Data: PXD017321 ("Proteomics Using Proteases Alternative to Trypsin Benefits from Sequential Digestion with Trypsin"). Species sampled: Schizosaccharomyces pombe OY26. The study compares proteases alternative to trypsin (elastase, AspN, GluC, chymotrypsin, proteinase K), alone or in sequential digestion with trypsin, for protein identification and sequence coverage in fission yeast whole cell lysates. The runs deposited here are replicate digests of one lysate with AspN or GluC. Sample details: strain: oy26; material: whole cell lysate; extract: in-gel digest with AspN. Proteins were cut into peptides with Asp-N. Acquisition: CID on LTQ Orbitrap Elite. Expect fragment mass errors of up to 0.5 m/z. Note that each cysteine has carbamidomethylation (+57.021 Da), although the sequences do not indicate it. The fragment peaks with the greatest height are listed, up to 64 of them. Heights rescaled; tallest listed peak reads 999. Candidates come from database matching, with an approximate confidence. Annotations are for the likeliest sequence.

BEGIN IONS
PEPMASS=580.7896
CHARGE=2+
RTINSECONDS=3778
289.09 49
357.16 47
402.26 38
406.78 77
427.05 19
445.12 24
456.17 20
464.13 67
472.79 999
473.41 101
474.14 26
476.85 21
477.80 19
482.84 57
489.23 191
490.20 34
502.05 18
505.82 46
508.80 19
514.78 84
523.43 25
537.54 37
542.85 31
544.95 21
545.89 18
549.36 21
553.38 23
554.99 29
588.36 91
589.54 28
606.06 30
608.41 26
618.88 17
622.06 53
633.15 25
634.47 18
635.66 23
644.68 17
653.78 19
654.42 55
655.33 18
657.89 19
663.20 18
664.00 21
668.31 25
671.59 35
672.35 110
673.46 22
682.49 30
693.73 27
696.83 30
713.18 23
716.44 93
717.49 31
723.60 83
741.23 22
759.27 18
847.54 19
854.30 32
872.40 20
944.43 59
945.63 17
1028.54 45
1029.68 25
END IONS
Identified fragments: 289.09 y2+, 402.26 y3+, 445.12 b4+, 472.79 y8++, 489.23 y4+, 490.20 y4+ M+1, 588.36 y5+, 589.54 y5+ M+1, 672.35 b6+, 673.46 b6+ M+1, 716.44 y6+, 717.49 y6+ M+1, 872.40 b8+, 944.43 y8+, 945.63 y8+ M+1
Match: DTPMQVSIRN
ID confidence: 0.99
PTMs: none
Elemental formula: C47H81N15O17S
Error: -0.8 ppm
Matched intensity: 53%
Bond coverage: 6 of 9
Protein match: Uncharacterized oxidoreductase C30D10.05c (SPBC30D10.05c, O14351)
Protein positions: 182-191
Taxon: Schizosaccharomyces pombe
Measured neutral mass: 1159.565 Da